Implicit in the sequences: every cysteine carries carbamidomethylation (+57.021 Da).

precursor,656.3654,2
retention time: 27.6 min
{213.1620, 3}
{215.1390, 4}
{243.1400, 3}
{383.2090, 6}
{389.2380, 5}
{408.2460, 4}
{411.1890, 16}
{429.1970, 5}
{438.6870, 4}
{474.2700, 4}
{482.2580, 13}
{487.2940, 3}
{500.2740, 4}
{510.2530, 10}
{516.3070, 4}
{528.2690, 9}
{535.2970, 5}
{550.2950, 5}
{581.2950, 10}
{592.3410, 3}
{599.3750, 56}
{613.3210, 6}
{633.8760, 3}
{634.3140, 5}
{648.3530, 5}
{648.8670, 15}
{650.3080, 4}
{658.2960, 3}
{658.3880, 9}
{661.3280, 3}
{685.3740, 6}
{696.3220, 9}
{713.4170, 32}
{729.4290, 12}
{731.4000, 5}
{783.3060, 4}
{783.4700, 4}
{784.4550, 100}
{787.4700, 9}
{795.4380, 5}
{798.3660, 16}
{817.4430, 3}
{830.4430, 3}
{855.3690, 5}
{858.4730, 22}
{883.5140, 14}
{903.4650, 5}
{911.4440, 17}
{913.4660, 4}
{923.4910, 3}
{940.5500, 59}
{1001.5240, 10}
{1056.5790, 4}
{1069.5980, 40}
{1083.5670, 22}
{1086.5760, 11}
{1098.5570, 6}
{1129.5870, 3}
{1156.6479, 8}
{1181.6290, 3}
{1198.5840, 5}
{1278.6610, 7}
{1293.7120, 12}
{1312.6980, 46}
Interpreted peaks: 215.1390 (a2); 389.2380 (y3); 411.1890 (b4-H2O); 429.1970 (b4); 500.2740 (a5); 510.2530 (b5-H2O); 528.2690 (b5); 535.2970 (y10++); 581.2950 (b6-H2O); 599.3750 (y5); 696.3220 (b7-NH3); 713.4170 (y6); 784.4550 (y7); 883.5140 (y8); 923.4910 (b9); 940.5500 (y9); 1069.5980 (y10)
Top candidate: ELEGVANPILQ(deam)K - almost certain
Molecular formula: C58H98N14O20
Calculated monoisotopic mass: 1310.7082 Da
Precursor error: +6.1 ppm
Share of listed intensity explained: 51%
Precursor neutral mass: 1310.716 Da

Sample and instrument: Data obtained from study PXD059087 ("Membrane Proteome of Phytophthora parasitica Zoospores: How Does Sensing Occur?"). Organism(s): Phytophthora nicotianae. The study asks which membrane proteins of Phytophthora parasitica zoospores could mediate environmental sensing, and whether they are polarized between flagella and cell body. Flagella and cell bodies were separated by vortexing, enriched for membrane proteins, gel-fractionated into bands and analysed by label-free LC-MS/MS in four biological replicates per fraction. The sample: material: zoospore cell body membrane fraction; time: zoospore stage; medium: V8 liquid medium, then 2% water agar for 7 days, zoospores released in water; extract: membrane-enriched (Mem-PER), SDS-PAGE gel band in-gel tryptic digest. Digestion protease: trypsin. Analysis was carried out on timsTOF Pro.